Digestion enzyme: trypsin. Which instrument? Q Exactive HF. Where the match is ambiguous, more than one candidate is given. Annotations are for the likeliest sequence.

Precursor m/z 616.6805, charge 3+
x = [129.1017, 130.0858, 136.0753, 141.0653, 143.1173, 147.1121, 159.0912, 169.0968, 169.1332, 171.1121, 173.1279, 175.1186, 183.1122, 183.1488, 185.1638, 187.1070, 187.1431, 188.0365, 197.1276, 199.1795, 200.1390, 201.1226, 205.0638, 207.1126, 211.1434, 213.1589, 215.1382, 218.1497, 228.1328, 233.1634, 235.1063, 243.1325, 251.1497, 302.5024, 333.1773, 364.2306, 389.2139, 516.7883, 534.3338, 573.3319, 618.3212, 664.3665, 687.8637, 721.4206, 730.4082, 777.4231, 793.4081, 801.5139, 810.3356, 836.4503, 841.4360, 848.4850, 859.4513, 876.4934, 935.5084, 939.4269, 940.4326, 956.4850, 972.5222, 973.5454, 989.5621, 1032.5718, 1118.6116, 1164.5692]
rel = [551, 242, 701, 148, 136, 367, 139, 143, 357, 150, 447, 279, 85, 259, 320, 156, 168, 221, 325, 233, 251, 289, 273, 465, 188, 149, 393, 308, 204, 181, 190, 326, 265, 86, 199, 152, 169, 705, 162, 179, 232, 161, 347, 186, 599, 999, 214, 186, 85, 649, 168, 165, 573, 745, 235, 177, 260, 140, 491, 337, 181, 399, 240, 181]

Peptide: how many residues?
It contains 17 residues.

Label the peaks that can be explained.
- y1, 147.1121
- y2, 218.1497
- y3, 333.1773
- y7, 730.4082
- y8, 859.4513
- y9, 972.5222
- b2, 251.1497
- b3, 364.2306
- b5, 534.3338
- b7, 777.4231
- b7^2, 389.2139
- b8, 876.4934
- b9, 989.5621
- b10, 1118.6116
- y1-H2O, 129.1017
- y1-NH3, 130.0858
- y2-H2O, 200.1390
- y2-NH3, 201.1226
- y8-H2O, 841.4360

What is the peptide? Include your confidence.
IHLGLQDVLELGNLDAK (99%)

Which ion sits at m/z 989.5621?
The peak at m/z 989.5621 comes from b9, that is, the first 9 residues (IHLGLQDVL), charge 1+.

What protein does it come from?
GDP-mannose 4,6 dehydratase (100121796, A0A7M7G5U9), residues 214 to 230.

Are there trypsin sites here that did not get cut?
It has none.